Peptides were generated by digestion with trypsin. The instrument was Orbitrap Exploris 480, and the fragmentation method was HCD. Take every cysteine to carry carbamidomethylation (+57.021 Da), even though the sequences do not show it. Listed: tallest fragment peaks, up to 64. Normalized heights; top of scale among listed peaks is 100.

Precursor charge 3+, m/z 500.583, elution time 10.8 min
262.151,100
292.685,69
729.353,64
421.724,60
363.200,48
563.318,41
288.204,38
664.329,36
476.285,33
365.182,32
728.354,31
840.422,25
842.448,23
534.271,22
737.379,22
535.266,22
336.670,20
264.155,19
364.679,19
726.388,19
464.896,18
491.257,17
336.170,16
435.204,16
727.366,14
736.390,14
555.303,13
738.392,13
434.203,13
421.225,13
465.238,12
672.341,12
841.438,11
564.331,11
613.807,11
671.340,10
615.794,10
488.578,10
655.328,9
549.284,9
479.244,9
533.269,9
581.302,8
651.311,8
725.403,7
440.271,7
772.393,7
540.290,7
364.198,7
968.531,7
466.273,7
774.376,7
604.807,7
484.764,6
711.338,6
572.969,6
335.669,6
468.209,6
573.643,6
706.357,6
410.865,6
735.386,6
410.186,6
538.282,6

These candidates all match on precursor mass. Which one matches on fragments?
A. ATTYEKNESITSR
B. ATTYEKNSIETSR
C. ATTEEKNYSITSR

C fits best. b and y ion matches: 6 for A, 4 for B and 12 for C.

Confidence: 99%
Fragment ions: y2 at 262.15; y3 at 363.20; y5 at 563.32; y11^2 at 664.33; y4 at 476.29; y7 at 840.42; y6 at 726.39; int(YSIT) at 465.24; y10^2 at 613.81; y11-H2O^2 at 655.33; y9^2 at 549.28; y8 at 968.53; b7 at 774.38; y10-H2O^2 at 604.81; y8^2 at 484.76